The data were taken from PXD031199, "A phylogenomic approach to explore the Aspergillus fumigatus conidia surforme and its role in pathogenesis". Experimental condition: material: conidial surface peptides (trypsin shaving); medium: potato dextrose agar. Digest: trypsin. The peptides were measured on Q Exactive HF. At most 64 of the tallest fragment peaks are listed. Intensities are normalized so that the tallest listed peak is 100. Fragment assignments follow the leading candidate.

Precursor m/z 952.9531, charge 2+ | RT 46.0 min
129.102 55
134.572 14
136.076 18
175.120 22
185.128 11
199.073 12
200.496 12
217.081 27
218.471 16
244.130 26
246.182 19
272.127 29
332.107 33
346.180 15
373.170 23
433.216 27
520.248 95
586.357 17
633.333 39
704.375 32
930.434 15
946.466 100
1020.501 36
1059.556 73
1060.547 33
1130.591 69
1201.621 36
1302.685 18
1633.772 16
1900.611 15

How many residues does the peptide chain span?
Residue count: 19.

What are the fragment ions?
y(1) 175.120 | internal AI 185.128 | internal TD-H2O 199.073 | internal TD 217.081 | a(3) 244.130 | b(3) 272.127 | internal TDD 332.107 | y(3) 346.180 | b(4) 373.170 | y(4) 433.216 | y(5) 520.248 | y(6) 633.333 | y(7) 704.375 | y(9) 946.466 | y(10) 1059.556 | y(11) 1130.591 | y(12) 1201.621 | y(13) 1302.685 | y(16) 1633.772

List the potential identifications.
{"DGVTDDTAAINQAISSGNR": "99%"}

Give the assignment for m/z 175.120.
The peak at m/z 175.120 is the ion y(1), which here means the last residue (R), charge 1+.

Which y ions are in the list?
y1, y3, y4, y5, y6, y7, y9, y10, y11, y12, y13 and y16.

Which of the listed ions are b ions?
b3 and b4.

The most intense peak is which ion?
It is y(9) at m/z 946.466: the last 9 residues (NQAISSGNR), charge 1+.